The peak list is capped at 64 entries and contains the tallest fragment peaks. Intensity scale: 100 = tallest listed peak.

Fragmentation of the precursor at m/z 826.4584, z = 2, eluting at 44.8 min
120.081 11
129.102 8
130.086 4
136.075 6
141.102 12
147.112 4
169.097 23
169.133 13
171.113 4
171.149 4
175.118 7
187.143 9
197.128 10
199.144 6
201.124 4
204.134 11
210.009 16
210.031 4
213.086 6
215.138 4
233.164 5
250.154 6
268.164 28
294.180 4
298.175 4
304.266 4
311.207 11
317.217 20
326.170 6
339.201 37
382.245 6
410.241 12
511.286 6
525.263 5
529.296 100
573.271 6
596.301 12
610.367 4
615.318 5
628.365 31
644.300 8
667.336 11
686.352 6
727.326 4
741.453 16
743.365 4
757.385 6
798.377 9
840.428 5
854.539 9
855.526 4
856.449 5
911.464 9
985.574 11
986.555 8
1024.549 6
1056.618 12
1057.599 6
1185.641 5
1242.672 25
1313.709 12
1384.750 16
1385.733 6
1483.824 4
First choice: APVAAGEAMLIVPDLGK, probability 99%
Modifications: none
Formula: C74H126N18O22S
Calculated monoisotopic mass: 1650.9015 Da
Intensity explained: 76%
Bonds covered: 14 of 16
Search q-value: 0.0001
From protein: E1 ubiquitin-activating enzyme (TGGT1_290290, S7UQ93)
Neutral mass: 1650.902 Da
Order not fixed by the main ion series: A1-P2, P13-D14
Labelled peaks: 129.102 [y(1)-H2O]; 130.086 [y(1)-NH3]; 141.102 [a(2)]; 147.112 [y(1)]; 169.097 [b(2)]; 169.133 [PV-CO internal]; 171.113 [VA internal]; 197.128 [PV internal]; 204.134 [y(2)]; 213.086 [PD internal]; 250.154 [b(3)-H2O]; 268.164 [b(3)]; 311.207 [a(4)]; 317.217 [y(3)]; 326.170 [PDL internal]; 339.201 [b(4)]; 382.245 [a(5)]; 410.241 [b(5)]; 511.286 [y(5)-H2O]; 525.263 [PVAAGE internal]; 529.296 [y(5)]; 596.301 [b(7)]; 628.365 [y(6)]; 667.336 [b(8)]; 741.453 [y(7)]; 798.377 [b(9)]; 854.539 [y(8)]; 911.464 [b(10)]; 985.574 [y(9)]; 1024.549 [b(11)]; 1056.618 [y(10)]; 1185.641 [y(11)]; 1242.672 [y(12)]; 1313.709 [y(13)]; 1384.750 [y(14)]; 1483.824 [y(15)]

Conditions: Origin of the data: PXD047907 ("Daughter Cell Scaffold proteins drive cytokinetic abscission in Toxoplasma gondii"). Sample from Toxoplasma gondii GT1. The enzyme used for digestion was trypsin. Run on Q Exactive.